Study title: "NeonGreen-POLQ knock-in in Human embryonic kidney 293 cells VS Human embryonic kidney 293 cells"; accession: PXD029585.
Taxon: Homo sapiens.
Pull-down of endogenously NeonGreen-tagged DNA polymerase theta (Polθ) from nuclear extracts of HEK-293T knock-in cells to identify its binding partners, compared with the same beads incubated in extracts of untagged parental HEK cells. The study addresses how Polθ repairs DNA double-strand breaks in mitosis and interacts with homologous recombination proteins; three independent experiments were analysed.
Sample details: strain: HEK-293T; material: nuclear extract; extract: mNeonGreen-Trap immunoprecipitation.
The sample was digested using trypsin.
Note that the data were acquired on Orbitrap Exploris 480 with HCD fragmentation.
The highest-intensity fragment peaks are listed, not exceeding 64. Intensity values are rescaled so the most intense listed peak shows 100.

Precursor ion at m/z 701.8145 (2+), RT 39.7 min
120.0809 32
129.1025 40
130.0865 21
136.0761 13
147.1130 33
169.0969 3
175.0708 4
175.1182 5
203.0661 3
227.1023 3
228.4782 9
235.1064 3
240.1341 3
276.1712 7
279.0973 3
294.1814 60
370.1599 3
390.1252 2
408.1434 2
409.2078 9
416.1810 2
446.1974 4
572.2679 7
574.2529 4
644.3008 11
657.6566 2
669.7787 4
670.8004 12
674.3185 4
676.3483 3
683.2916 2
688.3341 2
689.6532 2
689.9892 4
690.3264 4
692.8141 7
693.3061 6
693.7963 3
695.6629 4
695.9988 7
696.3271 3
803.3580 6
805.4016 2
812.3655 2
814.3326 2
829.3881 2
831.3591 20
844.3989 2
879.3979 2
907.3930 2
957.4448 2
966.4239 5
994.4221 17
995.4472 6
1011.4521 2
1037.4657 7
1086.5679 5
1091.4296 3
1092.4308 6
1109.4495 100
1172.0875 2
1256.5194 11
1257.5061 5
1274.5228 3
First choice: DSSRQQEYDFK - near certain, 99%
PTMs: none; Calculated mass: 1401.6161 Da; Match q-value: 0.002; Specificity: one end was not made by the enzyme
Annotated peaks:
y1: 147.11
y2: 294.18
y3: 409.21
y4: 572.27
y10^2: 644.30
b2: 203.07
b4: 446.20
b5: 574.25
b7: 831.36
b7^2: 416.18
b8: 994.42
b9: 1109.45
b10: 1256.52
y1-18: 129.10
y1-17: 130.09
y2-18: 276.17
b7-17: 814.33
b9-18: 1091.43
b9-17: 1092.43
a2: 175.07
a8: 966.42
p-18^2: 692.81
p-17^2: 693.31
internal YD: 279.10
internal EYD: 408.14
imm. F: 120.08
imm. Y: 136.08